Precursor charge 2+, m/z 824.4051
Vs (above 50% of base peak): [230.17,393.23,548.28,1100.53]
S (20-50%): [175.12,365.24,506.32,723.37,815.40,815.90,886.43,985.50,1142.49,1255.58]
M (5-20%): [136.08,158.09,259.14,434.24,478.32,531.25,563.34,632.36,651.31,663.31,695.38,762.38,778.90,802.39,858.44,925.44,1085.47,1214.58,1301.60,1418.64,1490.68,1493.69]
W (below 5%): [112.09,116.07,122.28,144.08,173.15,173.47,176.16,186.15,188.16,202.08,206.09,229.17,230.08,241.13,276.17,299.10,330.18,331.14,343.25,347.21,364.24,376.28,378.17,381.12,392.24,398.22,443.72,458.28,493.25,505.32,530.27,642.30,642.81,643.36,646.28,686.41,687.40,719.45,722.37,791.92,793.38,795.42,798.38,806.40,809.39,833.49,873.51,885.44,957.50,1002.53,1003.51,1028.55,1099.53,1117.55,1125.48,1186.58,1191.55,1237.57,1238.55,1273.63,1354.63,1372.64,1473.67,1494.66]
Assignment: (+229.16)-YLGC(+57.02)YVDNSATR - 99%
Modifications: a TMT 6/10/11-plex tag on the N-terminus and carbamidomethylation on C4
Theoretical neutral mass: 1646.7925 Da
Precursor mass error: +1.9 ppm
Share of listed intensity explained: 82%
Cleavages seen: 11 of 11
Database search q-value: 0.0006
From protein: WSC domain-containing protein (CHLRE_10g427800v5, A0A2K3D9L8)
Residues: 776-787
Taxon: Chlamydomonas reinhardtii
Neutral mass: 1646.796 Da
Order not fixed by the main ion series: none
Fragment annotation: imm. R-NH3 at 112.09; imm. Y at 136.08; y1-NH3 at 158.09; y1 at 175.12; internal NS at 202.08; internal DN at 230.08; intact tag at 230.17; y2-NH3 at 259.14; y2 at 276.17; y3-NH3 at 330.18; internal LGC(+57.02) at 331.14; y3 at 347.21; a1 at 365.24; internal YVD at 378.17; internal GC(+57.02)Y at 381.12; b1 at 393.23; y4 at 434.24; a2 at 478.32; b2 at 506.32; y5-H2O at 530.27; y5-NH3 at 531.25; y5 at 548.28; b3 at 563.34; y6-NH3 at 646.28; y6 at 663.31; a4 at 695.38; b4 at 723.37; y7 at 762.38; parent-H2O++ at 815.40; parent-NH3++ at 815.90; a5 at 858.44; b5 at 886.43; y8 at 925.44; a6 at 957.50; b6 at 985.50; y9 at 1085.47; b7 at 1100.53; y10 at 1142.49; a8 at 1186.58; b8 at 1214.58; y11-H2O at 1237.57; y11-NH3 at 1238.55; y11 at 1255.58; b9 at 1301.60; b10-H2O at 1354.63; b10 at 1372.64

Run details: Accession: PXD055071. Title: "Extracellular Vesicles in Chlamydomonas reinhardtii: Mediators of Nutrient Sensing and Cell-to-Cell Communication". Source species: Chlamydomonas reinhardtii. Protein cleavage by trypsin. These are HCD spectra acquired on Orbitrap Fusion.